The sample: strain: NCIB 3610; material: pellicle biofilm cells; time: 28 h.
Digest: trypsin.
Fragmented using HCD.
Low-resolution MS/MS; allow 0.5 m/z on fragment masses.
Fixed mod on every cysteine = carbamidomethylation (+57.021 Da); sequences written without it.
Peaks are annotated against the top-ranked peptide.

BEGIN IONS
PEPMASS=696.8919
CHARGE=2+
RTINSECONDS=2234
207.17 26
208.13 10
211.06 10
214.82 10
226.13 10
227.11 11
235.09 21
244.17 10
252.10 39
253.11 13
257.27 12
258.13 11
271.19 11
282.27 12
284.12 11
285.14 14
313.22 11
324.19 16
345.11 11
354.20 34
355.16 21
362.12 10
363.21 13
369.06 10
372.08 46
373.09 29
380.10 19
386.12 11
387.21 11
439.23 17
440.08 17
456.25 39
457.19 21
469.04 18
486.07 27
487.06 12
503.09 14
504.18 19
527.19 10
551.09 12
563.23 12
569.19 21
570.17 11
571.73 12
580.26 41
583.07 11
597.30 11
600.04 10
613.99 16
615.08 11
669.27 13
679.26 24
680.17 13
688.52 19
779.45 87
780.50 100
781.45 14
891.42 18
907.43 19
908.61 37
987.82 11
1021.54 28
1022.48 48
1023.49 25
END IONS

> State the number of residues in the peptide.
The peptide is 12 residues long.

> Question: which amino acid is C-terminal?
The residue is arginine (R).

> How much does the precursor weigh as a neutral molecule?
Take the m/z, subtract 1.00728, multiply what remains by 2, and you get 1391.769 Da.

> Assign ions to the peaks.
235.09 b2, 354.20 b3-H2O, 372.08 b3, 439.23 y4-NH3, 456.25 y4, 469.04 b4-NH3, 486.07 b4, 487.06 b4 M+1, 569.19 y5, 580.26 y10++, 779.45 y7, 907.43 y8, 1021.54 y9

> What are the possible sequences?
SFHNQPILPAIR
Confidence: 0.99

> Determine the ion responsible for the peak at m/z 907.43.
The ion at m/z 907.43 is y8, corresponding to the last 8 residues (QPILPAIR), charge 1+.

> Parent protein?
Glycerol uptake operon antiterminator regulatory protein (glpP, P30300), residues 3 to 14.

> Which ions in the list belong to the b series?
b2, b3 and b4.